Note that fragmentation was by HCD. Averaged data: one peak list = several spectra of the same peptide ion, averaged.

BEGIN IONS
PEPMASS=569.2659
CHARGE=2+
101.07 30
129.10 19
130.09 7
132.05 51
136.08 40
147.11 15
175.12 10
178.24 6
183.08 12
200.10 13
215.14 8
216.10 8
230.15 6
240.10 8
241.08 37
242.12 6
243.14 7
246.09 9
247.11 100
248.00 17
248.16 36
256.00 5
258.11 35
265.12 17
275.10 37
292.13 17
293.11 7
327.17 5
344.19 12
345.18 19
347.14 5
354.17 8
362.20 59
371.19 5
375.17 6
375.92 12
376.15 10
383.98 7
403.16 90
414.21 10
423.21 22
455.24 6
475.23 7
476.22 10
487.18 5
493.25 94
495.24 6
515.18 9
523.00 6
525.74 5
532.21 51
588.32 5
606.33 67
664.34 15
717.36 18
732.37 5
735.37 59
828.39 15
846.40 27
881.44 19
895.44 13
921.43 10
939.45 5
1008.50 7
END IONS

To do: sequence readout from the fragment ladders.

Precursor at m/z 569.2659 and 2+, hence neutral mass 1136.517 Da.

y ladder, starting at 19.018 for water plus a proton, read from the C-terminus:
y1 147.11: +128.09 = K
y2 248.16: +101.05 = T
y3 362.20: +114.04 = N
y4 493.25: +131.05 = M
y5 606.33: +113.08 = L/I
y6 735.37: +129.04 = E
Intact peptide (MH+) less the final y ion: 402.15 = an unassigned stretch

b ions in order from the N-terminus, measured from a proton (1.007):
b? 275.10: +274.09 = an unassigned stretch
b? 403.16: +128.06 = Q
b? 532.21: +129.05 = E

Sequence with mass gaps: (274.09 Da)QELMNTK. Mass does not tell L from I, so L stands for either.

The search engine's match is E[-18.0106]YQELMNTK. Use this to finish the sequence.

274.09: E[-18.0106]Y, 274.095 by calculation
Calculated mass 1136.517 Da; observed 1136.517 Da.

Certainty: 0.99
Ions assigned:
a2	247.11
y4	493.25
b3	403.16
y5	606.33
y3	362.20
y6	735.37
b4	532.21
immonium Y	136.08
b2	275.10
y2	248.16
internal QE	258.11
immonium Q	101.07
y7-NH3	846.40
y7-H2O^2	423.21
y1-H2O	129.10
y3-NH3	345.18
y6-H2O	717.36
internal YQ	292.13
y1	147.11
y3-H2O	344.19
y4-NH3	476.22
b4-NH3	515.18
internal MN	246.09
internal NT	216.10
internal EL-CO	215.14
internal QE-H2O	240.10
y4-H2O	475.23
y1-NH3	130.09
internal EL	243.14
y2-H2O	230.15
a3	375.17
internal QEL	371.19
y5-H2O	588.32
internal MNT	347.14